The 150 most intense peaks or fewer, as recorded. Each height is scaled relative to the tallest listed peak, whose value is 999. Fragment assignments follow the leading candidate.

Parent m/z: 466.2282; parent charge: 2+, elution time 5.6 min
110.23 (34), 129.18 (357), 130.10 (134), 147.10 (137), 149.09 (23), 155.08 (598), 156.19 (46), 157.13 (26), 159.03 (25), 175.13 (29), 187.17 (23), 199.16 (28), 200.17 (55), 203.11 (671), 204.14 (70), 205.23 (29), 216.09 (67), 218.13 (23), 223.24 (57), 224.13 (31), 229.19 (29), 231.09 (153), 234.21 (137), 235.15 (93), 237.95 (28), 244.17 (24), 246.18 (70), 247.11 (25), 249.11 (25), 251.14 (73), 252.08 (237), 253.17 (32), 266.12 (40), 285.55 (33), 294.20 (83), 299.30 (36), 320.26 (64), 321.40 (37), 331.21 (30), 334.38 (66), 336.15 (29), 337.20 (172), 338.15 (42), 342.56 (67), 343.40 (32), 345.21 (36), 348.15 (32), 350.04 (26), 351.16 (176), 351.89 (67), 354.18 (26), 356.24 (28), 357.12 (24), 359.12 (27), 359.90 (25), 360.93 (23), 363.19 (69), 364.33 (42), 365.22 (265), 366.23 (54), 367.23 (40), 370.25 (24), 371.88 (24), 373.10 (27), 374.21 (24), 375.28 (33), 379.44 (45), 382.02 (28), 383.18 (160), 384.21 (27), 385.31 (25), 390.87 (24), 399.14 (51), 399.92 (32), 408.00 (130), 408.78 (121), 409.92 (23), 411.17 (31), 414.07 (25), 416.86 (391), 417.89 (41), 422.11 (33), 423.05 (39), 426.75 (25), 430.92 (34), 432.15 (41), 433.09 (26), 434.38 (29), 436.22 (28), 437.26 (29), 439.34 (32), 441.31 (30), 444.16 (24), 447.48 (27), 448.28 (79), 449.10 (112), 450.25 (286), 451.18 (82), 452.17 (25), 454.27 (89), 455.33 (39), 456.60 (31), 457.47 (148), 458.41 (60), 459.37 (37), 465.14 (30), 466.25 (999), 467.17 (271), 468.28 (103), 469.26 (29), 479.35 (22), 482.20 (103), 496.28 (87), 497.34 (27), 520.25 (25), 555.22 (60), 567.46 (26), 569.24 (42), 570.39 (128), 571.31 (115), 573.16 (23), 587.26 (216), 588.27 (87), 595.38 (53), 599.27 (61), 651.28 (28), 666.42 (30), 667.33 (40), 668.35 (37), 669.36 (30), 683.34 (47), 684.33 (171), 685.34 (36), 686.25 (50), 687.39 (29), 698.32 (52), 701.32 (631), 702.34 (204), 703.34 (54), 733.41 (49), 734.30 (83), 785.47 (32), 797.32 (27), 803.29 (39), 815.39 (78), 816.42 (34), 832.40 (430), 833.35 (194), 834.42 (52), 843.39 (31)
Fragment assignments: 147.10 y1 | 234.21 y2 | 337.20 y3 | 450.25 y4 | 587.26 y5 | 294.20 y5^2 | 701.32 y6 | 351.16 y6^2 | 832.40 y7 | 416.86 y7^2 | 231.09 b2 | 345.21 b3 | 482.20 b4 | 595.38 b5 | 698.32 b6 | 129.18 y1-18 | 216.09 y2-18 | 569.24 y5-18 | 683.34 y6-18 | 684.33 y6-17 | 815.39 y7-17 | 203.11 a2 | 454.27 a4 | 457.47 p-18^2 | 451.18 y4 iso1 | 588.27 y5 iso1 | 685.34 y6-17 iso1 | 702.34 y6 iso1 | 816.42 y7-17 iso1 | 833.35 y7 iso1
Possible identities:
  VMNHICSK	confident
Calculated mass: 930.4415 Da
Share of listed intensity explained: 42%
Protein's organism: Homo sapiens
Precursor neutral mass: 930.442 Da
Order not fixed by the main ion series: none

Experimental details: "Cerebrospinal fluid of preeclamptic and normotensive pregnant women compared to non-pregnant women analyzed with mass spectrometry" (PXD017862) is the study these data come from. The sample material stems from Homo sapiens. Experimental condition: material: cerebrospinal fluid; clinical group: non-pregnant. For digestion, trypsin was used. The fragmentation method was HCD, and the measurements were made on Orbitrap Fusion Lumos. Fragment tolerance: 0.5 m/z.